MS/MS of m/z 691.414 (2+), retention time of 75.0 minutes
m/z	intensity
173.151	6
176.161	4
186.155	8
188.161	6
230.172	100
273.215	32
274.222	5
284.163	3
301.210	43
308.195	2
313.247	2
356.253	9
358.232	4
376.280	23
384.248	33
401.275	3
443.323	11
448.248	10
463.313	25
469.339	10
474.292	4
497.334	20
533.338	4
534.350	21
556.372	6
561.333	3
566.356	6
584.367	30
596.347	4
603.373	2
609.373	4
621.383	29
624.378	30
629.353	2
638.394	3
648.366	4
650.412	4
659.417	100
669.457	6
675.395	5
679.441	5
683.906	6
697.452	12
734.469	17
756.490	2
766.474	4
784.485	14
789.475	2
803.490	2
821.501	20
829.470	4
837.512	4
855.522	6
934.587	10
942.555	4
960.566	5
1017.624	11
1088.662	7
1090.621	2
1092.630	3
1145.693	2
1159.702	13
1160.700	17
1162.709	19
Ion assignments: 230.172 cleaved tag | 659.417 precursor-CH4SO++ | 301.210 b1+ | 384.248 b2-CH4SO+ | 273.215 a1+ | 584.367 b4-CH4SO+ | 621.383 y4+ | 463.313 y2+ | 376.280 y1+ | 534.350 y3+ | 497.334 b3-CH4SO+ | 821.501 y6+ | 734.469 y5+ | 784.485 b6-CH4SO+ | 697.452 b5-CH4SO+ | 1017.624 y8-CH4SO+ | 448.248 b2+ | 934.587 y7+ | 855.522 b7-CH4SO+ | 648.366 b4+ | 942.555 b8-CH4SO+ | 533.338 a3+ | 561.333 b3+ | 603.373 y4-H2O+ | 803.490 y6-H2O+
Top hit: [+229.1629]-AM[+15.9949]LSLSASK[+229.1629] (confident, 99%)
Modified residues: a TMT 6/10/11-plex tag on the N-terminus, oxidation on M2 and a TMT 6/10/11-plex tag on K9; Chemical formula: C54[13C]8H110N12[15N]2O18S; Calculated monoisotopic mass: 1380.8052 Da; Explained intensity: 71%; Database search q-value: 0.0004; Protein match: Rubrerythrin (Dhaf_2235, B8FSQ7); Organism: Desulfitobacterium hafniense; Stretches of unproven order: none

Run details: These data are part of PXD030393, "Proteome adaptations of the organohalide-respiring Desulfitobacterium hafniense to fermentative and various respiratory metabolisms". The sample originates from Desulfitobacterium hafniense DCB-2. Experimental condition: strain: DCB-2; material: cells; extract: OFF-Gel peptide fraction; fraction: 12. For digestion, trypsin was used. Acquisition: HCD on Orbitrap Fusion Lumos.